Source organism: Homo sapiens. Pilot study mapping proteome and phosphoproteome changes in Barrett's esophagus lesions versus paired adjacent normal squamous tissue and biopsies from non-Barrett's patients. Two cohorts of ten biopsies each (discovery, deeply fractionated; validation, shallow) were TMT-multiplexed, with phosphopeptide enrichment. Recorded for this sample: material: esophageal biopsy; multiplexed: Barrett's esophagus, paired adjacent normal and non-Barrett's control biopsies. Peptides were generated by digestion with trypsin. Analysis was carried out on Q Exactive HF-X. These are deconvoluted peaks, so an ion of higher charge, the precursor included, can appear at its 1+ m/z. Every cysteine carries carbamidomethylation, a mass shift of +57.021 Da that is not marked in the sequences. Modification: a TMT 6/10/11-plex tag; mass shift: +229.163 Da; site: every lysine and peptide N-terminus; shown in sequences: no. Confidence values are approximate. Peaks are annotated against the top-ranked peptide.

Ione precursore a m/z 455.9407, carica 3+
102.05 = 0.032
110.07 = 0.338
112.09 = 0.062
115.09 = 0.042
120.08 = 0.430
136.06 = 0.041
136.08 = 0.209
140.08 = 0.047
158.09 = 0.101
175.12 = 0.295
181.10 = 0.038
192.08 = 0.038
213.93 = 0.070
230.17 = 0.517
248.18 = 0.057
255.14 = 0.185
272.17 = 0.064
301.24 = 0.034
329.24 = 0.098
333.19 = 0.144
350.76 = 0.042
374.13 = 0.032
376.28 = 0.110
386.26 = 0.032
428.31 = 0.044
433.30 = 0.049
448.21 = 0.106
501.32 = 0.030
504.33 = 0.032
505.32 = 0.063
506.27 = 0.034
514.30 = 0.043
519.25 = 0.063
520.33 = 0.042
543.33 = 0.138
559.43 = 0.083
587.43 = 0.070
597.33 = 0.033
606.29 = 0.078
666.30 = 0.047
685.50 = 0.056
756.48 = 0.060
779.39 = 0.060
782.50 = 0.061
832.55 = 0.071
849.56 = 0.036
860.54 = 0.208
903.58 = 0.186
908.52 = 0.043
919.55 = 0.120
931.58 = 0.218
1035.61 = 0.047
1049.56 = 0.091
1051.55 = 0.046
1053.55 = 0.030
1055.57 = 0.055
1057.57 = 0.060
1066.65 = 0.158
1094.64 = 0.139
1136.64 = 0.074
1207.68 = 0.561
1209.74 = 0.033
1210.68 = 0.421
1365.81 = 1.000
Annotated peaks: y1 175.12, y2 272.17, y4 506.27, y5 666.30, y6 779.39, b1 587.43, b2(2+) 350.76, b3 860.54, b4 931.58, b5 1094.64, y1-17 158.09, y2-17 255.14, a1 559.43, a3 832.55, a4 903.58, a5 1066.65, p 1365.81, Imm-R-17 112.09, Imm-Y 136.08, intact tag 230.17
ID: KLCAYPR
Confidence: 0.99
Other contenders: none
PTMs: only the fixed ones
Theoretical neutral mass: 1364.8004 Da
Precursor error: -0.1 ppm
Intensity explained: 48%
From protein: Testis-expressed protein 264 (TEX264, Q9Y6I9)
Measured neutral mass: 1364.800 Da
Order not fixed by the main ion series: none